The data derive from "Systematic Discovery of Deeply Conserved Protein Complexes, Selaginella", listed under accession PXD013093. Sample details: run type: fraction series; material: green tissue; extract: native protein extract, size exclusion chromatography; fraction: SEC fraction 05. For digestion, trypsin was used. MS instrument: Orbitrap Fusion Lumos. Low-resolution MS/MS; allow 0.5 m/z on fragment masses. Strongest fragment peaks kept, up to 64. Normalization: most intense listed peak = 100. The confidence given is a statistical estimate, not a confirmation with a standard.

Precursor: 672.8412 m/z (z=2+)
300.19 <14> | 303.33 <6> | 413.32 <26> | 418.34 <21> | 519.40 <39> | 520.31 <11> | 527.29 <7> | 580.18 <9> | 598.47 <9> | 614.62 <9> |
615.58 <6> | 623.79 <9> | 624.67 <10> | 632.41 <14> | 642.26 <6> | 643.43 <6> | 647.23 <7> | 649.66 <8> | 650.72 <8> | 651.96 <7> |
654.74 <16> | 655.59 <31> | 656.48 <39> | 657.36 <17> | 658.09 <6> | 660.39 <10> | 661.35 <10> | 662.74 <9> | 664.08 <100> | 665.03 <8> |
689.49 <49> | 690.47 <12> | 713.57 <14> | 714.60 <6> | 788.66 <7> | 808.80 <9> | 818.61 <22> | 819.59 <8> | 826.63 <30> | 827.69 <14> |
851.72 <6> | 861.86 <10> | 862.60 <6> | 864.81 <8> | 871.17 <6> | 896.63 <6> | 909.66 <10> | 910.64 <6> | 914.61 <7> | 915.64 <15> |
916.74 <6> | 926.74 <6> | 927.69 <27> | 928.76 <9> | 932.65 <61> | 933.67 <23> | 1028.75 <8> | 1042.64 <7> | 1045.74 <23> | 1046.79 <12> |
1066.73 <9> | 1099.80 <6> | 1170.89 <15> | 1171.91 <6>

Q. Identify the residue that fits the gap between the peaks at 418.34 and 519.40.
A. A gap of 101.06 fits threonine (T), residue mass 101.05.

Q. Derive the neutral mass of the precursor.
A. 1343.668 Da, where the mass equals 2 times (m/z − 1.00728).

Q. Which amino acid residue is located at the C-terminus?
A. Arginine, i.e. R.

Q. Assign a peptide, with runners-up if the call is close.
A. [+42.0106]-GSILNEGLTDGAR
Probability: 0.99
Not ruled out: none

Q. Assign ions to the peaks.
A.
300.19 b3
303.33 y3
413.32 b4
418.34 y4
519.40 y5
520.31 y5 13C
580.18 y11^2+
623.79 y12^2+
632.41 y6
656.48 b6
657.36 b6 13C
664.08 precursor-H2O^2+
689.49 y7
690.47 y7 13C
713.57 b7
714.60 b7 13C
818.61 y8
819.59 y8 13C
826.63 b8
827.69 b8 13C
909.66 b9-H2O
914.61 y9-H2O
927.69 b9
928.76 b9 13C
932.65 y9
933.67 y9 13C
1028.75 y10-NH3
1042.64 b10
1045.74 y10
1046.79 y10 13C
1099.80 b11

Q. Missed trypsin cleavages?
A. Missed cleavages: none.

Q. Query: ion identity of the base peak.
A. m/z 664.08 = precursor-H2O^2+; the whole peptide after loss of water.

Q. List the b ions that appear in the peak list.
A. b3, b4, b6, b7, b8, b9, b10 and b11.